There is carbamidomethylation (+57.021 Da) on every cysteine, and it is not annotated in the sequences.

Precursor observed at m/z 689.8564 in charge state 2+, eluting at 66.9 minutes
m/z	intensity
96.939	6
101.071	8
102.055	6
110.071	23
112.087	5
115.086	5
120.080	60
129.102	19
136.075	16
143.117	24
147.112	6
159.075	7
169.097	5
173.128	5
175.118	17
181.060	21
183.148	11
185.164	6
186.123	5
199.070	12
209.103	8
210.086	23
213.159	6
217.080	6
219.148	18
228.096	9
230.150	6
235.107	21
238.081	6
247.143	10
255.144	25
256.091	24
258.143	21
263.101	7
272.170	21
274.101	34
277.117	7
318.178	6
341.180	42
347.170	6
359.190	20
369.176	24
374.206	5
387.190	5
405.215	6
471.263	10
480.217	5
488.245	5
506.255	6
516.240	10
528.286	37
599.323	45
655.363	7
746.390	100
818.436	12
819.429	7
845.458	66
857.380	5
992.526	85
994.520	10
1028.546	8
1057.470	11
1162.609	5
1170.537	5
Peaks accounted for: 101.07 [immonium Q], 102.06 [a(1)], 112.09 [immonium R-NH3], 120.08 [immonium F], 175.12 [y(1)], 199.07 [b(2)-H2O], 217.08 [b(2)], 219.15 [int. FV-CO], 247.14 [int. FV], 255.14 [y(2)-NH3], 256.09 [b(3)-H2O], 258.14 [int. SGI], 272.17 [y(2)], 274.10 [b(3)], 318.18 [int. GIF], 347.17 [int. FAGA], 359.19 [a(4)], 369.18 [b(4)-H2O], 387.19 [b(4)], 471.26 [y(4)], 516.24 [b(5)-H2O], 528.29 [y(5)], 599.32 [y(6)], 746.39 [y(7)], 845.46 [y(8)], 992.53 [y(9)]
ID: ESGIFVFAGAQPR
Est. probability: 99%
Mods: none; Error: -4.2 ppm; Share of listed intensity explained: 64%; Cleavages seen: 10 of 12; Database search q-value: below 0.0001; Taxon: Nitrospira moscoviensis

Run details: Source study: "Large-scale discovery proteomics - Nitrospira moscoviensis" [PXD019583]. Sample source (organism): Nitrospira moscoviensis. Proteins were subjected to digestion with trypsin. Spectra from Q Exactive.